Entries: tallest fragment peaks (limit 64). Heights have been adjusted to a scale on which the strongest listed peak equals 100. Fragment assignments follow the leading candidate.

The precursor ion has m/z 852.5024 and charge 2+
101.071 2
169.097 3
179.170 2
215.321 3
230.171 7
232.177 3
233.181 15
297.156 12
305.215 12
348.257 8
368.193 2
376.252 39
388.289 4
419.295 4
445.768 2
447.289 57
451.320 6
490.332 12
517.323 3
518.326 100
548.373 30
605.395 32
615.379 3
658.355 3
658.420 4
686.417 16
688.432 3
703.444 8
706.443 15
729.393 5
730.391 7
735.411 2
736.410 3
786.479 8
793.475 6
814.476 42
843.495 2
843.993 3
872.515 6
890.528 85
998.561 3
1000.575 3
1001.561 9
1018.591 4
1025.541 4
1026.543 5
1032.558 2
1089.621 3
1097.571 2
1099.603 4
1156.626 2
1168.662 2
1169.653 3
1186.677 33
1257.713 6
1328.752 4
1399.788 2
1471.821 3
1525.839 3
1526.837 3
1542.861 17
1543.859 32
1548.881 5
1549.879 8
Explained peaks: 451.320 (y1); 548.373 (y2); 605.395 (y3); 706.443 (y4); 793.475 (y5); 890.528 (y6); 445.768 (y6^2+); 1018.591 (y7); 1089.621 (y8); 1186.677 (y9); 1257.713 (y10); 1328.752 (y11); 376.252 (b1); 447.289 (b2); 518.326 (b3); 615.379 (b4); 686.417 (b5); 814.476 (b6); 998.561 (b8); 1099.603 (b9); 1156.626 (b10); 688.432 (y4-18); 872.515 (y6-18); 1000.575 (y7-18); 1001.561 (y7-17); 1168.662 (y9-18); 1169.653 (y9-17); 348.257 (a1); 419.295 (a2); 490.332 (a3); 658.420 (a5); 786.479 (a6); 843.495 (p-18^2+); 843.993 (p-17^2+); 169.097 (internal AP); 297.156 (internal PAQ); 368.193 (internal APAQ); 101.071 (Q immonium); 305.215 (cleaved tag)
Peptide call: [+304.2071]-AAAPAQPSTGPK[+304.2071]
Conf.: 99%
Close rivals: n/a
PTMs: a TMTpro tag on the N-terminus and a TMTpro tag on K12 | Elemental formula: C63[13C]14H128N16[15N]4O22 | Monoisotopic mass: 1702.9863 Da | Precursor error: +2.3 ppm | Matched intensity: 80% | Bond coverage: 11 of 11 | From protein: Amyloid beta A4 precursor protein-binding family B member 1-interacting protein (APBB1IP, Q7Z5R6) | Location: 448-459 | Species: Homo sapiens | Observed mass: 1702.990 Da | Specificity: one end was not made by the enzyme | Order not shown by the fragments: none

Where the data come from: The biological source of the sample is Homo sapiens. The sample: material: cells; health: childhood B cell precursor acute lymphoblastic leukemia; extract: soluble protein after heat treatment; fraction: 57. The digestion used trypsin. Spectra were acquired by HCD fragmentation; the instrument was Q Exactive HF.